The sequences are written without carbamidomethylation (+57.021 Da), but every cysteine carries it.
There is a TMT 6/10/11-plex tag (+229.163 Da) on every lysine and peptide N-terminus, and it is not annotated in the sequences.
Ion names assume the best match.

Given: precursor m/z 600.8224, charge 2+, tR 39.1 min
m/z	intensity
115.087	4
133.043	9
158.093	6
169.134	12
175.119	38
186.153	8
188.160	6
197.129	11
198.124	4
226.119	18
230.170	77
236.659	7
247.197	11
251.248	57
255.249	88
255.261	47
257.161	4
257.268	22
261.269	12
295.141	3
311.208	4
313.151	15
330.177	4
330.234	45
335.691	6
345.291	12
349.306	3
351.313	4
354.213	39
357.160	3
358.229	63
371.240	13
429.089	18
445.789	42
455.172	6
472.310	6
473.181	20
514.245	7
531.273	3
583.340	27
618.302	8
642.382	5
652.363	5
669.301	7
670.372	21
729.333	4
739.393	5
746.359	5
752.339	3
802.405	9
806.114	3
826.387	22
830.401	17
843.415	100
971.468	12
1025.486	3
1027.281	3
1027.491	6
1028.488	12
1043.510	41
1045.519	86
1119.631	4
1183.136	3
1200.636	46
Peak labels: 133.043 is C(cam) immonium; 158.093 is y(1)-NH3; 175.119 is y(1); 230.170 is intact tag; 257.161 is y(2)-NH3; 295.141 is internal PQS-H2O; 313.151 is internal PQS; 330.234 is a(1); 354.213 is y(3)-NH3; 357.160 is internal CPV; 358.229 is b(1); 371.240 is y(3); 473.181 is internal PQSC; 514.245 is y(4)-NH3; 531.273 is y(4); 583.340 is b(3); 618.302 is y(5); 642.382 is a(4); 652.363 is b(4)-H2O; 669.301 is internal PQSCPV; 670.372 is b(4); 729.333 is y(6)-NH3; 746.359 is y(6); 802.405 is a(5); 826.387 is y(7)-NH3; 830.401 is b(5); 843.415 is y(7); 1200.636 is parent
Peptide call: QPQSCPVR [99%]
PTMs: only the fixed ones | Chemical formula: C47[13C]4H86N15[15N]O15S | Calculated monoisotopic mass: 1199.6284 Da | Precursor mass error: +1.6 ppm | Precursor neutral mass: 1199.630 Da | Order not fixed by the main ion series: P6-V7

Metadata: The sample material stems from Cyprinodon variegatus. Sample conditions: run type: fraction series; material: liver; sex: male; TMT mix: 5 ethinyl estradiol 100 ng/L pools and 5 solvent control (DMSO) pools; time: 7 days exposure. For digestion, trypsin was used. Data were collected on LTQ Orbitrap Elite.